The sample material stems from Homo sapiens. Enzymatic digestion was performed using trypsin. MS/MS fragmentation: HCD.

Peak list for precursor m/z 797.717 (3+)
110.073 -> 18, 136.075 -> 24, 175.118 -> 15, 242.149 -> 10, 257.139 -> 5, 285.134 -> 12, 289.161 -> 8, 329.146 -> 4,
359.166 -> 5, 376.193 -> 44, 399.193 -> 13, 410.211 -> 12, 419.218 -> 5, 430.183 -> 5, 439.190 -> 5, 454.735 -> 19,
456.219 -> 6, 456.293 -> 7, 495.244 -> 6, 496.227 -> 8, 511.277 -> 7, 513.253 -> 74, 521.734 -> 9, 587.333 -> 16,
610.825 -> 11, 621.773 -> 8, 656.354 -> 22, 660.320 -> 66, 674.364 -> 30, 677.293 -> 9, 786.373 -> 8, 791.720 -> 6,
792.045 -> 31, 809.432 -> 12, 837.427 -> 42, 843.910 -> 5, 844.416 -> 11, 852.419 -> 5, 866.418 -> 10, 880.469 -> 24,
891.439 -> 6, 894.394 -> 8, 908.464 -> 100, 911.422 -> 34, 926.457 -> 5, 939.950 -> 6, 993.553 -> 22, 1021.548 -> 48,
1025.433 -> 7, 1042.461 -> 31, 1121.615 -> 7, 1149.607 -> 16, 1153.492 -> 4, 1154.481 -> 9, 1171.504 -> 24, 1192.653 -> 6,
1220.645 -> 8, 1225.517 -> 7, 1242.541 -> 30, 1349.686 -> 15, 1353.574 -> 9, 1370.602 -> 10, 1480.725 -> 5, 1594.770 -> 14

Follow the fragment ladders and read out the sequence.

For the precursor at m/z 797.717 in charge state 3+, the neutral mass is 2390.129 Da.

y series from the C-terminal end, starting value H2O + H+ (19.018):
y1 175.118: +156.100 = R
y2 289.161: +114.043 = N
y3 376.193: +87.032 = S
y4 513.253: +137.060 = H
y5 660.320: +147.067 = F
y7 911.422: +251.102 = a gap that could be H + N
y8 1042.461: +131.039 = M
y9 1171.504: +129.043 = E
y10 1242.541: +71.037 = A
y11 1370.602: +128.061 = Q
Subtracting the last y ion from MH+: 1020.53 = a gap of unknown composition

With a proton (1.007) as the starting point, the b ladder from the N-terminus reads:
b? 456.293: +455.286 = a gap of unknown composition
b? 587.333: +131.040 = M
b? 674.364: +87.031 = S
b? 837.427: +163.063 = Y
b? 908.464: +71.037 = A
b? 1021.548: +113.084 = L/I
b? 1149.607: +128.059 = Q
b? 1220.645: +71.038 = A
b? 1349.686: +129.041 = E
b? 1480.725: +131.039 = M
b? 1594.770: +114.045 = N

Given the precursor mass, the b ion at 1594.770 and the y ion at 660.320 break bonds that are 137.05 apart: H

What the steps support is <gap 455.286>MSYALQAEMNHFHSNR; they leave the rest open. I and L are not distinguished.

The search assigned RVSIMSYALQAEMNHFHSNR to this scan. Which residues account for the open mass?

The gap of 455.286 is RVSI, calculated 455.286.
The peptide's calculated mass is 2390.137 Da.

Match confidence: 0.99
Fragment ions: [(110.073, "immonium H"), (136.075, "immonium Y"), (175.118, "y1+"), (242.149, "LQ internal"), (257.139, "HF-CO internal"), (285.134, "HF internal"), (289.161, "y2+"), (329.146, "QAE internal"), (359.166, "y3-NH3+"), (376.193, "y3+"), (399.193, "y6++"), (410.211, "b7-H2O++"), (419.218, "b7++"), (454.735, "b8++"), (456.219, "y7++"), (456.293, "b4+"), (495.244, "y4-H2O+"), (496.227, "y4-NH3+"), (511.277, "b9++"), (513.253, "y4+"), (521.734, "y8++"), (587.333, "b5+"), (610.825, "b11++"), (621.773, "y10++"), (656.354, "b6-H2O+"), (660.320, "y5+"), (674.364, "b6+"), (677.293, "y11-NH3++"), (791.720, "parent-H2O+++"), (792.045, "parent-NH3+++"), (809.432, "a7+"), (837.427, "b7+"), (866.418, "b15++"), (880.469, "a8+"), (891.439, "b8-NH3+"), (894.394, "y7-NH3+"), (908.464, "b8+"), (911.422, "y7+"), (939.950, "b16++"), (993.553, "a9+"), (1021.548, "b9+"), (1025.433, "y8-NH3+"), (1042.461, "y8+"), (1121.615, "a10+"), (1149.607, "b10+"), (1153.492, "y9-H2O+"), (1154.481, "y9-NH3+"), (1171.504, "y9+"), (1192.653, "a11+"), (1220.645, "b11+"), (1225.517, "y10-NH3+"), (1242.541, "y10+"), (1349.686, "b12+"), (1353.574, "y11-NH3+"), (1370.602, "y11+"), (1480.725, "b13+"), (1594.770, "b14+")]